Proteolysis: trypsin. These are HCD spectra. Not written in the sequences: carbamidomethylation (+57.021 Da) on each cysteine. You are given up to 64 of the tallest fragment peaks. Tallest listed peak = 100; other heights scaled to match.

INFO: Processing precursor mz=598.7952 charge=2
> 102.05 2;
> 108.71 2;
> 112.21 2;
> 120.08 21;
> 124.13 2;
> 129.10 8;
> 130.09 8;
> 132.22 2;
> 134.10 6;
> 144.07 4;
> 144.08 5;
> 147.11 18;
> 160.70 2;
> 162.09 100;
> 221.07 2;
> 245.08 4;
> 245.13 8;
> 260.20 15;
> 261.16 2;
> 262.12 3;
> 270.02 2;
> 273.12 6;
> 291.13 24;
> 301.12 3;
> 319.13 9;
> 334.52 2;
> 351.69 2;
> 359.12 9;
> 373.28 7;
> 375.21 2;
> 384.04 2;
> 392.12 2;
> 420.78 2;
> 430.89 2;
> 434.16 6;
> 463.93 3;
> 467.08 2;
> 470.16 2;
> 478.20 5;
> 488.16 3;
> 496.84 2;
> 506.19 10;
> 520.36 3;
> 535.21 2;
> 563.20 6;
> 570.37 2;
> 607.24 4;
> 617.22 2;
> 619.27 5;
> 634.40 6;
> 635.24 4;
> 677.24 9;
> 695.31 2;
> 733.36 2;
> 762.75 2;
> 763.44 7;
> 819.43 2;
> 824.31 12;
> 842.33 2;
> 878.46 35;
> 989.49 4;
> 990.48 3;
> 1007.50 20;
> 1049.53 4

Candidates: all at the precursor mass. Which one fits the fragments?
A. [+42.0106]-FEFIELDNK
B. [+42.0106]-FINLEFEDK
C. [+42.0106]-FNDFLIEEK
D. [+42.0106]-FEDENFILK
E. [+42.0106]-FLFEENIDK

(D)
b and y ions that find a matching peak: 5 for A, 2 for B, 2 for C, 13 for D and 2 for E.

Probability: 0.99
Ions assigned:
- y1, 147.11
- y2, 260.20
- y3, 373.28
- y4, 520.36
- y5, 634.40
- y6, 763.44
- y7, 878.46
- y8, 1007.50
- b2, 319.13
- b3, 434.16
- b4, 563.20
- b5, 677.24
- b6, 824.31
- y1-H2O, 129.10
- y1-NH3, 130.09
- y8-H2O, 989.49
- y8-NH3, 990.48
- b2-H2O, 301.12
- a1, 162.09
- a2, 291.13
- internal ED, 245.08
- internal FI, 261.16
- internal NF, 262.12
- internal DEN, 359.12
- internal NFI, 375.21
- internal EDEN, 488.16
- internal DENF, 506.19
- Imm-E, 102.05
- Imm-F, 120.08